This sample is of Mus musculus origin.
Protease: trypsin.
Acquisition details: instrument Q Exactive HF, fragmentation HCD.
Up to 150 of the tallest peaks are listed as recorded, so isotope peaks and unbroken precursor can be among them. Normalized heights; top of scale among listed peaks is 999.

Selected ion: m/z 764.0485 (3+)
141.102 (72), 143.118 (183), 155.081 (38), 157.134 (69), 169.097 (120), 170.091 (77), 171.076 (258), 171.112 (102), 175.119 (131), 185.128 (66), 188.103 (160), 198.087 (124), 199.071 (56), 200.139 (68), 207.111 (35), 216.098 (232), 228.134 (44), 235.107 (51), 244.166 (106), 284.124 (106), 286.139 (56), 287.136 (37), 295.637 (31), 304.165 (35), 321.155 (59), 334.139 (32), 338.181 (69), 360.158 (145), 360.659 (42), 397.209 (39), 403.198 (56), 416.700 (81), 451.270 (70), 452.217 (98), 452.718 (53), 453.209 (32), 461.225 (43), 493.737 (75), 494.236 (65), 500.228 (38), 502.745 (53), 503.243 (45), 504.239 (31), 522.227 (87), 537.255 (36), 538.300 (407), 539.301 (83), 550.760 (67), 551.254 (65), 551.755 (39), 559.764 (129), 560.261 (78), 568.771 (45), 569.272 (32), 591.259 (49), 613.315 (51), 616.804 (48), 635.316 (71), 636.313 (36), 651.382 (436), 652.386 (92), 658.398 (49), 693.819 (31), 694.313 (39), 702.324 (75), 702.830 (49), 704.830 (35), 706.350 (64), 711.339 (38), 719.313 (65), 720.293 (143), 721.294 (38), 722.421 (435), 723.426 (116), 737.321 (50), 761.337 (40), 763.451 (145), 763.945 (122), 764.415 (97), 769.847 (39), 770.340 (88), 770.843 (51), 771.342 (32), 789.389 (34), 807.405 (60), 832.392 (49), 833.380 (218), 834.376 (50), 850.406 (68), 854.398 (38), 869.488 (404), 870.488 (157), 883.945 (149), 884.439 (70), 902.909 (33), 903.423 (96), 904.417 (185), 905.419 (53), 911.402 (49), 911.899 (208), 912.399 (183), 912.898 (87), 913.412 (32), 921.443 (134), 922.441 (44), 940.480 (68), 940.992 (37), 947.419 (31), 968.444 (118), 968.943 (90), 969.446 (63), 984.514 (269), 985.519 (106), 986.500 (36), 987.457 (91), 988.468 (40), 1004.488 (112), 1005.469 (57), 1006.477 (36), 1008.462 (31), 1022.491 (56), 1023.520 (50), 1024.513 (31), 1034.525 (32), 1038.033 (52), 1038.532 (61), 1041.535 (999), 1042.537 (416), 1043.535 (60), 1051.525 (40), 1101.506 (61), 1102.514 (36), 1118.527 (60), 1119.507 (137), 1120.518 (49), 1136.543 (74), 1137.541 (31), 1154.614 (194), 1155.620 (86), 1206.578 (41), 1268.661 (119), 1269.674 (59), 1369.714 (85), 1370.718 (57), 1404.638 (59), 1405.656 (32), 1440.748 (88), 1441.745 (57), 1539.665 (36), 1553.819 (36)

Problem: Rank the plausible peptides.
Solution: QSPASHEIATNLGDFAISLYR, 0.90

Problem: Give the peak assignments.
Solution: 141.10 = internal PA-CO, 143.12 = internal LG-CO, 157.13 = internal IA-CO, 169.10 = internal PA, 171.11 = internal LG, 175.12 = y1, 185.13 = internal IA, 188.10 = a2, 198.09 = b2-H2O, 199.07 = b2-NH3, 200.14 = internal NL-CO, 216.10 = b2, 228.13 = internal NL, 286.14 = internal LGD, 287.14 = internal ATN, 295.64 = b6-H2O²⁺, 321.16 = y2-NH3, 334.14 = internal DFA, 338.18 = y2, 360.16 = b7-H2O²⁺, 360.66 = b7-H2O²⁺ 13C, 416.70 = b8-H2O²⁺, 451.27 = y3, 452.22 = b9-H2O²⁺, 452.72 = b9-H2O²⁺ 13C, 453.21 = b5-H2O, 461.23 = b9²⁺, 502.75 = b10-H2O²⁺, 503.24 = b10-H2O²⁺ 13C, 522.23 = internal PASHE, 538.30 = y4, 539.30 = y4 13C, 559.76 = b11-H2O²⁺, 560.26 = b11-H2O²⁺ 13C, 568.77 = b11²⁺, 569.27 = b11²⁺ 13C, 616.80 = b12-NH3²⁺, 635.32 = internal PASHEI, 651.38 = y5, 652.39 = y5 13C, 702.32 = b14-H2O²⁺, 702.83 = b14-H2O²⁺ 13C, 711.34 = b14²⁺, 719.31 = b7-H2O, 720.29 = b7-NH3, 721.29 = b7-NH3 13C, 722.42 = y6, 723.43 = y6 13C, 737.32 = b7, 832.39 = b8-H2O, 833.38 = b8-NH3, 850.41 = b8, 869.49 = y7, 870.49 = y7 13C, 904.42 = b9-NH3, 905.42 = b9-NH3 13C, 921.44 = b9, 922.44 = b9 13C, 984.51 = y8, 985.52 = y8 13C, 1004.49 = b10-H2O, 1005.47 = b10-NH3, 1006.48 = b10-NH3 13C, 1022.49 = b10, 1023.52 = y9-H2O, 1038.03 = y19²⁺, 1038.53 = y19²⁺ 13C, 1041.54 = y9, 1042.54 = y9 13C, 1043.54 = y9 13C2, 1118.53 = b11-H2O, 1119.51 = b11-NH3, 1120.52 = b11-NH3 13C, 1136.54 = b11, 1137.54 = b11 13C, 1154.61 = y10, 1155.62 = y10 13C, 1268.66 = y11, 1269.67 = y11 13C, 1369.71 = y12, 1370.72 = y12 13C, 1404.64 = b14-NH3, 1440.75 = y13, 1441.75 = y13 13C, 1553.82 = y14

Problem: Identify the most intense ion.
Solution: m/z 1041.535 is identified as y9, representing the last 9 residues (GDFAISLYR), charge 1+.

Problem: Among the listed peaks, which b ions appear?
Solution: b2, b7, b8, b9, b10, b11 and b14.

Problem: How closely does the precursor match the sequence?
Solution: The m/z calculates to 764.0536, so the error is -6.7 ppm.